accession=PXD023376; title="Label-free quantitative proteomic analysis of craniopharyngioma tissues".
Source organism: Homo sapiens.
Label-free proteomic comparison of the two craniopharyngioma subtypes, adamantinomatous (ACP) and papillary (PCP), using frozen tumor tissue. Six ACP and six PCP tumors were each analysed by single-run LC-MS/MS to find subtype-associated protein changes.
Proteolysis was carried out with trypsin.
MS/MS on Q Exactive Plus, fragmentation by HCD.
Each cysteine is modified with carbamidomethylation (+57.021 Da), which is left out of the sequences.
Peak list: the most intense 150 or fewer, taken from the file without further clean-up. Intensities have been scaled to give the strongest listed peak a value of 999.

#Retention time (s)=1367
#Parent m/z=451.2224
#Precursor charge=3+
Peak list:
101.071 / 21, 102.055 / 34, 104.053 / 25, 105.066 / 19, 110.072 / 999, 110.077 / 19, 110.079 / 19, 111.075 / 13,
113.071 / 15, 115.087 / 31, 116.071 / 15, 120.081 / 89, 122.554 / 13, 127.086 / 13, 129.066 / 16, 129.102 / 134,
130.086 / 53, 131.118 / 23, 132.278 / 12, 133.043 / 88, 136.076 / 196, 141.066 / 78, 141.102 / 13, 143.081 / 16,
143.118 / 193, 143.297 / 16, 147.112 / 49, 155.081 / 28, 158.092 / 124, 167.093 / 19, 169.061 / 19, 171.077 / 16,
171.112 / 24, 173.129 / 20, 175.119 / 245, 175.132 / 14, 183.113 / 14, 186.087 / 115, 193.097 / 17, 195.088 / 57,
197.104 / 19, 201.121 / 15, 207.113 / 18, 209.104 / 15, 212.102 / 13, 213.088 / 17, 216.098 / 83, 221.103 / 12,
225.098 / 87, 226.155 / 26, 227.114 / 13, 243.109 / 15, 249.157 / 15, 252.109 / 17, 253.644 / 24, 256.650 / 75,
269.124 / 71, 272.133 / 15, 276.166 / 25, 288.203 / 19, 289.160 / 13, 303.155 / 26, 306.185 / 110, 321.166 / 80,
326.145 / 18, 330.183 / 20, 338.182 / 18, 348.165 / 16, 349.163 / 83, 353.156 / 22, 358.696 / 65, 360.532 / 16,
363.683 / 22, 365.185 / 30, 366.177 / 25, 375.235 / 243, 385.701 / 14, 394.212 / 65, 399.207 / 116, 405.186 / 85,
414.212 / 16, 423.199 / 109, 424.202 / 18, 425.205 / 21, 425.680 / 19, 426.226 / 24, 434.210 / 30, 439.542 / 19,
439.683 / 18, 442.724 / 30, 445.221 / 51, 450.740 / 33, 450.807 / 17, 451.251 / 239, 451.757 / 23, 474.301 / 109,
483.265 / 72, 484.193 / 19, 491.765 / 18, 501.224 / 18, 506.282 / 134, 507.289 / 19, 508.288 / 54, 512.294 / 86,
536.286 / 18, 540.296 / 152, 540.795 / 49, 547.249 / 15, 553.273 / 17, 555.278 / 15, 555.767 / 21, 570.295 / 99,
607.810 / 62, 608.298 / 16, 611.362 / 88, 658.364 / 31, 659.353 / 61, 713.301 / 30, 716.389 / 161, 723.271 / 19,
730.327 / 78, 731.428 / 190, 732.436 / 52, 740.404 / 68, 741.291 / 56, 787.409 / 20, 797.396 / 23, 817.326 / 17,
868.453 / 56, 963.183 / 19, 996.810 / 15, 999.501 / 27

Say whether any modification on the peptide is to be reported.
Modifications to report: none.

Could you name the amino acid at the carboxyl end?
Arginine [R].

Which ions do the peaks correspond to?
- imm Q, 101.071
- imm E, 102.055
- imm M, 104.053
- imm H, 110.072
- imm H+i, 111.075
- y(1)-NH3, 158.092
- y(1), 175.119
- a(2), 197.104
- b(2), 225.098
- y(2), 288.203
- y(5)(2+), 306.185
- internal EHV-H2O, 348.165
- b(3), 353.156
- internal EHV, 366.177
- y(3), 375.235
- y(7)-NH3(2+), 426.226
- b(7)(2+), 439.683
- precursor-H2O(3+), 445.221
- y(4), 474.301
- b(4), 484.193
- y(9)-H2O(2+), 555.278
- y(9)-NH3(2+), 555.767
- y(10)(2+), 607.810
- y(5), 611.362
- a(6), 713.301
- y(6), 740.404
- b(6), 741.291
- y(7), 868.453
- y(8), 999.501

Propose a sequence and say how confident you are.
HSQMQEHVSLR (confidence 0.99)

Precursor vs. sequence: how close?
Calculation gives m/z 451.2227, hence an error of -0.7 ppm.